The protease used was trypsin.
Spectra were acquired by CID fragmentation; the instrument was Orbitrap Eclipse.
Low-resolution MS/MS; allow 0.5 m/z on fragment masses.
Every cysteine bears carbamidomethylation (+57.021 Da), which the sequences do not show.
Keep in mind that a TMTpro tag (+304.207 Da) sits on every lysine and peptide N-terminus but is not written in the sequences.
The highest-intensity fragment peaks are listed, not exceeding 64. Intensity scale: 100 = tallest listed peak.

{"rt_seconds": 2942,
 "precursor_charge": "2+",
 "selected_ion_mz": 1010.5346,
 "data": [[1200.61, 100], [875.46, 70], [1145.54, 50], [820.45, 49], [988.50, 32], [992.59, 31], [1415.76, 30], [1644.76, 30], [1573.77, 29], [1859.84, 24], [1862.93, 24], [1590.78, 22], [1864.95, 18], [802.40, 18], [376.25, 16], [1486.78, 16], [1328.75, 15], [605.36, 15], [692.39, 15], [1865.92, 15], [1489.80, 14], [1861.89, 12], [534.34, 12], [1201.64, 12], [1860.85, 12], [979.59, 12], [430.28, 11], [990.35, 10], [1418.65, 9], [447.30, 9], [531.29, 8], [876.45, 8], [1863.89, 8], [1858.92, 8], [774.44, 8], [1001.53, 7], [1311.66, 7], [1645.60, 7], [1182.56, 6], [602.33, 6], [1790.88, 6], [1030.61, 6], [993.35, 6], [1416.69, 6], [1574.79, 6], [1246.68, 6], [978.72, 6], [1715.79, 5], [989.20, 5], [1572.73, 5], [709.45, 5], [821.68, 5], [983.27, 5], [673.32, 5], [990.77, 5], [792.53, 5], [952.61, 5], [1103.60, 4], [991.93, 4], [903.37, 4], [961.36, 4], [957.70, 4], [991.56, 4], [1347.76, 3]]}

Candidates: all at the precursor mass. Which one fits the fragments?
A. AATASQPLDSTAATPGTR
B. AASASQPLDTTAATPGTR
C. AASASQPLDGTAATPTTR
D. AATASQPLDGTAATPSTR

B fits best. Tally of matched b and y ions: 14 for A, 27 for B, 17 for C and 4 for D.

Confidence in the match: high, 99%
Fragment annotation:
* 376.25 = b1
* 430.28 = y4
* 447.30 = b2
* 531.29 = y5
* 534.34 = b3
* 602.33 = y6
* 605.36 = b4
* 673.32 = y7
* 692.39 = b5
* 774.44 = y8
* 792.53 = a6
* 802.40 = b6-H2O
* 820.45 = b6
* 875.46 = y9
* 876.45 = y9 13C
* 990.35 = y10
* 1001.53 = parent-H2O++
* 1030.61 = b8
* 1103.60 = y11
* 1145.54 = b9
* 1182.56 = y12-H2O
* 1200.61 = y12
* 1201.64 = y12 13C
* 1246.68 = b10
* 1311.66 = y13-NH3
* 1328.75 = y13
* 1347.76 = b11
* 1415.76 = y14
* 1416.69 = y14 13C
* 1418.65 = b12
* 1486.78 = y15
* 1489.80 = b13
* 1572.73 = b14-H2O
* 1573.77 = y16
* 1574.79 = y16 13C
* 1590.78 = b14
* 1644.76 = y17
* 1645.60 = y17 13C